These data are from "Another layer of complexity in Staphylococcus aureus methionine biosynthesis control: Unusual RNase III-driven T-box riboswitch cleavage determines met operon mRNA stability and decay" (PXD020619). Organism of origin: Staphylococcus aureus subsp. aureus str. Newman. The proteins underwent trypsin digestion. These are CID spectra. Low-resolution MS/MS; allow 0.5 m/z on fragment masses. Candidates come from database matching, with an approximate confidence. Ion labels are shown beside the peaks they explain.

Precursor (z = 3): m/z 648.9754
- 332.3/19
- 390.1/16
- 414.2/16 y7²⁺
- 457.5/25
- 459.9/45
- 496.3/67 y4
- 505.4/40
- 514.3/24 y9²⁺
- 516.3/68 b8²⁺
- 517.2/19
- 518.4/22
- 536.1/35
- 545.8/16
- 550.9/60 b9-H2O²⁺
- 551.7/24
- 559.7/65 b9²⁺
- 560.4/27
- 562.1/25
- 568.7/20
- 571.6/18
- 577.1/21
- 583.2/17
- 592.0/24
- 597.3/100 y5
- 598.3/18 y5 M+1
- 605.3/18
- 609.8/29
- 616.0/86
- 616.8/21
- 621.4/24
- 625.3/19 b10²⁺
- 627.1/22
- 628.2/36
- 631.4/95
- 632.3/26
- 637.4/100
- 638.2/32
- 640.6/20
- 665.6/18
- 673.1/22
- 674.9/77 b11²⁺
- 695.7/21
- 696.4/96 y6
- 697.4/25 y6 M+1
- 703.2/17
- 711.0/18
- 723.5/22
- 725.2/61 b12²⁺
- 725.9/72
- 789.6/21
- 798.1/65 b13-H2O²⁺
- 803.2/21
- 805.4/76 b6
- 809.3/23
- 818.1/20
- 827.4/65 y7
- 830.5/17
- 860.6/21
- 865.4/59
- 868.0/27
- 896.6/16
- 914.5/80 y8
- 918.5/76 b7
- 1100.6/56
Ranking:
  [Delta:H(2)C(2)]-INDC[Carbamidomethyl]FELLSMVTYADK, 25%
Precursor neutral mass: 1943.904 Da